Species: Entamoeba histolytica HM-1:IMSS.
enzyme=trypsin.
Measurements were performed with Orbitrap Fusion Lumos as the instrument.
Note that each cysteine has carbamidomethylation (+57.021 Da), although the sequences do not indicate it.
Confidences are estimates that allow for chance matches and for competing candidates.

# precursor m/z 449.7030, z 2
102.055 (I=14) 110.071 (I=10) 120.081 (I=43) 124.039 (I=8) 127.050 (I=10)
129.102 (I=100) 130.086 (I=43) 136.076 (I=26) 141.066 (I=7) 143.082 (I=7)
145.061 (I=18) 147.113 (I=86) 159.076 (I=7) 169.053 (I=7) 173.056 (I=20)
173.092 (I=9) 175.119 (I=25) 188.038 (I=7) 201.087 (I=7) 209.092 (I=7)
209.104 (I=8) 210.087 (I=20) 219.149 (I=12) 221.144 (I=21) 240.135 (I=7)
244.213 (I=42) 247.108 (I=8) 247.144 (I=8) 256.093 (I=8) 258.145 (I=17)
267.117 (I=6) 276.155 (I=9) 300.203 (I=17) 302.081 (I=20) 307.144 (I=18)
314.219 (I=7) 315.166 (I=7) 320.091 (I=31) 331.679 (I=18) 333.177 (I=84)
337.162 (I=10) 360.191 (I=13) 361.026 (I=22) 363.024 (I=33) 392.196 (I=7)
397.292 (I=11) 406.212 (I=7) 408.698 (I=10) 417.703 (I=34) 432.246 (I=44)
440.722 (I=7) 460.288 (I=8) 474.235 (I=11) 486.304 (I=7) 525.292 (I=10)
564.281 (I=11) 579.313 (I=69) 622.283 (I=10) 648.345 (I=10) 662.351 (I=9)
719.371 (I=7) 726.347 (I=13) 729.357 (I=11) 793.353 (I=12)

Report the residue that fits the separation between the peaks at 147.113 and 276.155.
The difference is 129.042, which corresponds to glutamate (E), residue mass 129.043.

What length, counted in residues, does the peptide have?
Residue count: 8.

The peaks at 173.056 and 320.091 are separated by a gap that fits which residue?
The distance between the peaks is 147.035, which fits the residue mass of methionine (M) with oxidation, 147.035.

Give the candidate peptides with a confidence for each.
DGM[+15.9949]FVGEK 99%

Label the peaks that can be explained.
y1 at 147.113; y2 at 276.155; y3 at 333.177; y4 at 432.246; y5 at 579.313; y6 at 726.347; b2 at 173.056; b3 at 320.091; y1-H2O at 129.102; y1-NH3 at 130.086; y2-H2O at 258.145; y3-H2O at 315.166; y6-CH4SO at 662.351; y7-CH4SO at 719.371; b3-CH4SO at 256.093; b3-H2O at 302.081; a2 at 145.061; precursor-CH4SO++ at 417.703; int(FV-CO) at 219.149; int(FV) at 247.144; Imm-E at 102.055; Imm-F at 120.081

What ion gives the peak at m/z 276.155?
The signal at m/z 276.155 is annotated y2: the last 2 residues (EK), charge 1+.

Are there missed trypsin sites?
No missed cleavages.

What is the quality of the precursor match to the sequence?
From the calculated m/z, 449.7024, an error of +1.4 ppm follows.